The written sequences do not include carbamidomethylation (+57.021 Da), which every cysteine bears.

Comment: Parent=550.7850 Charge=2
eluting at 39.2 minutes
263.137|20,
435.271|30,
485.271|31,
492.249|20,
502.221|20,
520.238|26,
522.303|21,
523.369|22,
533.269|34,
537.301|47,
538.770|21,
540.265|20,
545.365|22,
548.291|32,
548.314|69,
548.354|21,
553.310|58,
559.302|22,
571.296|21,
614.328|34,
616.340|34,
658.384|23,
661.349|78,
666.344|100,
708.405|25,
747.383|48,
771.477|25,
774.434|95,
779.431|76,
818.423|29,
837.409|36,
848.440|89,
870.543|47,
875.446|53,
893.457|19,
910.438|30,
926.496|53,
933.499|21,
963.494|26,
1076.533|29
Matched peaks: y5 (537.301), y6 +E (666.344), y7 +I (779.431), y8 +F (926.496)
Candidate: SSFIEYGGIK
Confidence in the match: very likely
Modified residues: none
Elemental formula: C51H77N11O16
Calculated mass: 1099.5550 Da
Precursor mass error: +0.4 ppm
Matched intensity: 18%
Bond coverage: 4 of 9
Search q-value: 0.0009
Precursor neutral mass: 1099.555 Da
Residues whose order the peaks leave open: Y6-K10

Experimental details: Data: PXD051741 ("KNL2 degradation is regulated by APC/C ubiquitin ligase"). Taxon: Arabidopsis thaliana. The sample: extract: IgG bead affinity purification, in-gel tryptic digest. Enzyme: trypsin. MS instrument: maXis.